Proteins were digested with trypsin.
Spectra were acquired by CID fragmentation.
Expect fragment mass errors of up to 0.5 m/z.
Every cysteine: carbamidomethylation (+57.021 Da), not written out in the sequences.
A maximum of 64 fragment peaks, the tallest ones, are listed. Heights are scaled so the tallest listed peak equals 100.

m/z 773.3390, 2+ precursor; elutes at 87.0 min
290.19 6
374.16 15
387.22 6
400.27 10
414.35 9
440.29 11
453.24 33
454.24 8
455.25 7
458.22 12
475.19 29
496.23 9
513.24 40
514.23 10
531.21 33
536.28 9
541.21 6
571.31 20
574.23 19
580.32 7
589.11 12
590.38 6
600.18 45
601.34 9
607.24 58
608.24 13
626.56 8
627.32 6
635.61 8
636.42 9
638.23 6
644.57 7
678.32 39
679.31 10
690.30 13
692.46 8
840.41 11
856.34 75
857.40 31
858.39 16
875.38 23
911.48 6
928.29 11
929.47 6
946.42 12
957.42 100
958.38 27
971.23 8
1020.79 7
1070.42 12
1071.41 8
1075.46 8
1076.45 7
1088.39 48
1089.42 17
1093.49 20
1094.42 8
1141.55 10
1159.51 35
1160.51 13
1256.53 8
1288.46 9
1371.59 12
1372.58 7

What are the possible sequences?
GSIEAMTNAAM(+15.99)YDR (confidence 0.99)

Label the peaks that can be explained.
y2 at 290.19, b4 at 387.22, b5-18 at 440.29, y3 at 453.24, y3 isotope at 454.24, b5 at 458.22, b6-18 or y10-18^2+ at 571.31, y10^2+ at 580.32, b6 at 589.11, y4 at 600.18, y4 isotope at 601.34, b7 at 690.30, y12-18^2+ at 692.46, y7 at 856.34, y7 isotope at 857.40, b9 at 875.38, b10 at 946.42, y8 at 957.42, y8 isotope at 958.38, y9-18 at 1070.42, b11-18 at 1075.46, y9 at 1088.39, y9 isotope at 1089.42, b11 at 1093.49, b11 isotope at 1094.42, y10-18 at 1141.55, y10 at 1159.51, y10 isotope at 1160.51, b12 at 1256.53, y11 at 1288.46, b13 at 1371.59, b13 isotope at 1372.58

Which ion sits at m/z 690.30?
The peak at m/z 690.30 comes from b7, that is, the first 7 residues (GSIEAMT), charge 1+.